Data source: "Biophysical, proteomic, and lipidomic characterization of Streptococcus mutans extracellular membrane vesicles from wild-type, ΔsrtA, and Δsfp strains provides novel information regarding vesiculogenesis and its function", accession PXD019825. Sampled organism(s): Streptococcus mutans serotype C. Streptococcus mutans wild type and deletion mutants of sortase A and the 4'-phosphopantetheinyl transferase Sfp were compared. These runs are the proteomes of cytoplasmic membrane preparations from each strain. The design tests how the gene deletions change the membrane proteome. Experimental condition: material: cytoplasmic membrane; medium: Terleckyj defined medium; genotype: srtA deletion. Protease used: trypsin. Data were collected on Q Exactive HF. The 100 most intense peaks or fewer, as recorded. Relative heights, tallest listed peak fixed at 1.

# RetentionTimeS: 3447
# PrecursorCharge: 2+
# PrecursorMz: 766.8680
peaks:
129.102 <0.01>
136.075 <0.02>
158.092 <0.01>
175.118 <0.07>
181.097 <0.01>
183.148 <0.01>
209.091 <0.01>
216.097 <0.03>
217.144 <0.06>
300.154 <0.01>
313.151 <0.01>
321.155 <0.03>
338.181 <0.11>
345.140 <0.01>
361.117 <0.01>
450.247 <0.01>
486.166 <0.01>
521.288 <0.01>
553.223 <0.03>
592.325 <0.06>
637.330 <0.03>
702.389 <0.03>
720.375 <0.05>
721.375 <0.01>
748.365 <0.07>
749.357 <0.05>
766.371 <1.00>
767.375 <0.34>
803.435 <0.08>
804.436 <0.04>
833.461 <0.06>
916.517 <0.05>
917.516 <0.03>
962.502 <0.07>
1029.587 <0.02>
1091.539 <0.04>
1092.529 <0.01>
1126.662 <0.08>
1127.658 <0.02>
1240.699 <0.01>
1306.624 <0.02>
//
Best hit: EPSQEELQAAFQR
Probability: 99%
Not ruled out: none
Theoretical neutral mass: 1531.7267 Da
Share of listed intensity explained: 18%
Bonds covered: 9 of 12
Organism: Streptococcus mutans
Neutral mass: 1531.721 Da
Peak assignments: 158.092 is y1-NH3, 175.118 is y1, 209.091 is b2-H2O, 313.151 is PSQ internal, 345.140 is SQE internal, 450.247 is y3, 521.288 is y4, 553.223 is b5-H2O, 592.325 is y5, 720.375 is y6, 721.375 is y6 isotope, 833.461 is y7, 962.502 is y8, 1091.539 is y9, 1306.624 is y11
Another precursor seems to contribute: SGM[+15.9949]NPLITNSLVNR/2 at m/z 766.40, with 702.389 is y6, 803.435 is y7, 916.517 is y8, 1240.699 is y11